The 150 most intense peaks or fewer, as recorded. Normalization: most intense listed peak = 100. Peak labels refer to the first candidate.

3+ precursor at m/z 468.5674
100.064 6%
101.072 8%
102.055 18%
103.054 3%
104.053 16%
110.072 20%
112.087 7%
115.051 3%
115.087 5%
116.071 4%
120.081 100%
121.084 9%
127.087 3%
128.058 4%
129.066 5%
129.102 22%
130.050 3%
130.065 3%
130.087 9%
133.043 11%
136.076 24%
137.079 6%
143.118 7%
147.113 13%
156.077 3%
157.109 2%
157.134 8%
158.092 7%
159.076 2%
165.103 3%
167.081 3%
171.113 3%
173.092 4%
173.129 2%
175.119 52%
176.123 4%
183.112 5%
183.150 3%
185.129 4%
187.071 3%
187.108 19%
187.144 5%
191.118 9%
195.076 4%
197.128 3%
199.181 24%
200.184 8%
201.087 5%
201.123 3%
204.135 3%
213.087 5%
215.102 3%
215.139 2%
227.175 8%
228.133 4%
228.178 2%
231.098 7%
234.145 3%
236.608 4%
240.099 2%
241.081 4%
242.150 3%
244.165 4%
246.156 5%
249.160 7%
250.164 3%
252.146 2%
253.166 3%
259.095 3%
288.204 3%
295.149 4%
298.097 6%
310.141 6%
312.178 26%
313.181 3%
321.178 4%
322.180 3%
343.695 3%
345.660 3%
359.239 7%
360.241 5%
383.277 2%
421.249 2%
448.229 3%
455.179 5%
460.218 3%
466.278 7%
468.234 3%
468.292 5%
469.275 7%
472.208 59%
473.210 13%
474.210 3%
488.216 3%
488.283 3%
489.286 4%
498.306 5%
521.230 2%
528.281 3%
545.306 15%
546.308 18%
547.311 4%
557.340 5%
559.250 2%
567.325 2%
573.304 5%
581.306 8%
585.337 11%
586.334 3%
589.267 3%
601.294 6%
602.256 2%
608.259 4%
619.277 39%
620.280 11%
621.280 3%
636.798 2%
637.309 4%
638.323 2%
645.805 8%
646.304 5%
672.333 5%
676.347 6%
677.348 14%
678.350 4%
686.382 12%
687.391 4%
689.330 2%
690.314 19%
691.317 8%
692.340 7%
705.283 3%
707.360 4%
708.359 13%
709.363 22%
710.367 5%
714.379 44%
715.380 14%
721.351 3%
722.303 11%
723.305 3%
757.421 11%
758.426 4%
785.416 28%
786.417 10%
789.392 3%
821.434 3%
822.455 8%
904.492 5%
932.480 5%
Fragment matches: 175.119 is y1 +R; 312.178 is y2 +H; 472.208 is y3 +C(cam); 236.608 is y3^2+; 619.277 is y4 +F; 310.141 is y4^2+; 690.314 is y5 +A; 345.660 is y5^2+; 589.267 is y9^2+; 645.805 is y10^2+ +L; 227.175 is b2 +LL; 383.277 is b3 +R; 498.306 is b4 +D; 585.337 is b5 +S; 714.379 is b6 +E; 785.416 is b7 +A; 932.480 is b8 +F; 157.109 is y1-H2O; 158.092 is y1-NH3; 295.149 is y2-NH3; 455.179 is y3-NH3; 602.256 is y4-NH3; 636.798 is y10-H2O^2+; 567.325 is b5-H2O; 199.181 is a2; 557.340 is a5; 686.382 is a6; 757.421 is a7; 904.492 is a8; 173.092 is int EA-CO; 201.087 is int EA; 298.097 is int C(cam)H; 102.055 is imm(E); 110.072 is imm(H); 112.087 is imm(R-NH3); 120.081 is imm(F); 133.043 is imm(C(cam)); 121.084 is imm(F) M+1; 176.123 is y1 M+1; 200.184 is a2 M+1; 228.178 is b2 M+1; 313.181 is y2 M+1; 473.210 is y3 M+1; 474.210 is y3 M+2; 620.280 is y4 M+1; 621.280 is y4 M+2; 646.304 is y10^2+ M+1; 687.391 is a6 M+1; 691.317 is y5 M+1; 715.380 is b6 M+1; 758.426 is a7 M+1; 786.417 is b7 M+1
Peptide candidates:
1. LLRDSEAFC(cam)HR (confident)
PTMs: carbamidomethylation on C9 | Error: +2.0 ppm | Protein match: Cartilage-associated protein (CRTAP, O75718) | Precursor neutral mass: 1402.680 Da

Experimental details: Species of origin: Homo sapiens. Experimental condition: material: cell line; strain: OVSAHO. Digestion: trypsin. Fragmentation method: HCD.